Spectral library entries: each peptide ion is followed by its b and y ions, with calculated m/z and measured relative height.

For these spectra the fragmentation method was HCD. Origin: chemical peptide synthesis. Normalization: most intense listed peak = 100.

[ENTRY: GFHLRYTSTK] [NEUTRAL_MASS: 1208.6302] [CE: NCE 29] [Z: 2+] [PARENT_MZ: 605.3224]
#|ProductMz|Abundance (%)|Annotation
1|147.1128|99|y1
2|248.1605|52|y2
3|335.1925|20|y3
4|342.1561|55|b3
5|436.2402|15|y4
6|438.2298|13|b7++
7|503.2774|100|y8++
8|532.2696|23|b9++
9|611.3412|14|b5
10|755.4046|23|y6
11|868.4887|59|y7
12|1005.5476|17|y8
13|1063.5320|50|b9

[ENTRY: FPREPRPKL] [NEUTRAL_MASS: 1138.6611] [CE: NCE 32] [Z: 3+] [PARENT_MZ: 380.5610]
#|ProductMz|Abundance (%)|Annotation
1|132.1019|22|y1
2|245.1284|2|b2
3|260.1969|4|y2
4|265.6397|1|b4++
5|305.7054|36|y5++
6|357.2496|11|y3
7|370.2267|1|y6++
8|392.2166|15|b6++
9|401.2296|28|b3
10|448.2773|5|y7++
11|496.8036|100|y8++
12|504.7905|44|b8++
13|513.3508|6|y4
14|530.2722|52|b4
15|610.4035|14|y5
16|627.3250|1|b5
17|739.4461|4|y6
18|783.4260|1|b6

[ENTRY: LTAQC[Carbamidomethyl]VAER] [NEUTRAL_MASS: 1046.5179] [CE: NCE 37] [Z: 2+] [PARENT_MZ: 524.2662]
#|ProductMz|Abundance (%)|Annotation
1|175.1190|30|y1
2|215.1390|32|b2
3|237.6372|1|y4++
4|286.1761|1|b3
5|304.1616|9|y2
6|317.6525|2|y5++
7|375.1987|32|y3
8|381.6818|3|y6++
9|414.2347|1|b4
10|417.2003|1|y7++
11|474.2671|31|y4
12|574.2654|1|b5
13|634.2977|100|y5
14|762.3563|45|y6
15|833.3934|96|y7
16|934.4411|35|y8